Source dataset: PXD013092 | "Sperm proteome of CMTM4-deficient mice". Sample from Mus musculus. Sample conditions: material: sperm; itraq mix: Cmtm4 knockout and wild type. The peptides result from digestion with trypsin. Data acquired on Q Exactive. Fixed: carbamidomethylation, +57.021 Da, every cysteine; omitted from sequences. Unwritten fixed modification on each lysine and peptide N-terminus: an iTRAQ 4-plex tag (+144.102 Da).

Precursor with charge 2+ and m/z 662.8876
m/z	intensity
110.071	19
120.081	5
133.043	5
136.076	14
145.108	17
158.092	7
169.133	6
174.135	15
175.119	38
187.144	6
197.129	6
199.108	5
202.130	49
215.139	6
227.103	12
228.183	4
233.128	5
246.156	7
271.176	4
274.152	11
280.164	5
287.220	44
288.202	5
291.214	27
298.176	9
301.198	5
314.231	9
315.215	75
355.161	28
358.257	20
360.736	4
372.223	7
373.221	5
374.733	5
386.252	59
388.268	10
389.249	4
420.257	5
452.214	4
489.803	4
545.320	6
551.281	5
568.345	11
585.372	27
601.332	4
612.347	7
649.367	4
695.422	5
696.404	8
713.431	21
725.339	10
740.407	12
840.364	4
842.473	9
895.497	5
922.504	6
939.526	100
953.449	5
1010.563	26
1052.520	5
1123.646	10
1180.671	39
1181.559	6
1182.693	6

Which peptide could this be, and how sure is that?
GLAPEQPVTLR (secure)

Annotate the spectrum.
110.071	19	?
120.081	5	?
133.043	5	?
136.076	14	?
145.108	17	tag ion
158.092	7	y1-NH3
169.133	6	internal PV-CO
174.135	15	a1
175.119	38	y1
187.144	6	internal TL-CO
197.129	6	internal PV
199.108	5	internal PE-CO
202.130	49	b1
215.139	6	internal TL
227.103	12	internal PE
228.183	4	?
233.128	5	?
246.156	7	?
271.176	4	y2-NH3
274.152	11	?
280.164	5	internal PVT-H2O
287.220	44	a2
288.202	5	y2
291.214	27	?
298.176	9	internal PVT
301.198	5	?
314.231	9	?
315.215	75	b2
355.161	28	internal PEQ
358.257	20	a3
360.736	4	?
372.223	7	y3-NH3
373.221	5	?
374.733	5	?
386.252	59	b3
388.268	10	?
389.249	4	y3
420.257	5	?
452.214	4	internal PEQP
489.803	4	?
545.320	6	?
551.281	5	internal PEQPV
568.345	11	y5-NH3
585.372	27	y5
601.332	4	?
612.347	7	b5
649.367	4	?
695.422	5	y6-H2O
696.404	8	y6-NH3
713.431	21	y6
725.339	10	?
740.407	12	b6
840.364	4	?
842.473	9	y7
895.497	5	?
922.504	6	y8-NH3
939.526	100	y8
953.449	5	?
1010.563	26	y9
1052.520	5	?
1123.646	10	y10
1180.671	39	?
1181.559	6	?
1182.693	6	?

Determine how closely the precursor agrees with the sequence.
The m/z calculates to 662.8889, so the error is -2.0 ppm.